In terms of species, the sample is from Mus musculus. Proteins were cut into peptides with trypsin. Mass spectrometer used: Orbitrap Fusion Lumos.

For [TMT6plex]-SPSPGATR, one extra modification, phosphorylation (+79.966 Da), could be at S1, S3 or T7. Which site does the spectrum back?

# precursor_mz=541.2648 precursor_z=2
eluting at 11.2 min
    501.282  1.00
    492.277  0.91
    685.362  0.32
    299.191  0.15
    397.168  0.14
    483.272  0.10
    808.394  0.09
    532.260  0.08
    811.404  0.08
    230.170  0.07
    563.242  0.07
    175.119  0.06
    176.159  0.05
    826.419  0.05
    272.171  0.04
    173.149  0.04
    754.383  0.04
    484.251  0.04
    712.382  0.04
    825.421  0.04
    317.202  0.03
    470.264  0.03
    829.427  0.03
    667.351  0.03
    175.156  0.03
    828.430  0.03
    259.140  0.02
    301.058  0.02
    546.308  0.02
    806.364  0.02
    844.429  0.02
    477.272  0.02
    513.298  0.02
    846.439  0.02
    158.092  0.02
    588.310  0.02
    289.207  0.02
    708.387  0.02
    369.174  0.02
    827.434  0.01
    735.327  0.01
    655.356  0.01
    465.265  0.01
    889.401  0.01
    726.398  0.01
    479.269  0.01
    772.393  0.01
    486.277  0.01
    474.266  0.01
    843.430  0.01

Take b1 at 397.168, y6 at 588.310 and y7 at 685.362: this evidence fits S1 and not S3. Checked against b1 at 397.168, y7 at 685.362 and b6 at 806.364: S1 fits, no fit for T7. The modification resides on S1; written in full, [TMT6plex]-S[Phospho]PSPGATR.

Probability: 99%
Assignments: y5 (501.282), precursor-98^2 (492.277), y7 (685.362), b1 (397.168), b3-98 (483.272), precursor-18^2 (532.260), intact tag (230.170), b3-18 (563.242), y1 (175.119), y5-17 (484.251), y7-18 (667.351), y2-17 (259.140), b6 (806.364), y1-17 (158.092), y6 (588.310), b6-98 (708.387), a1 (369.174), b5 (735.327), b7-18 (889.401)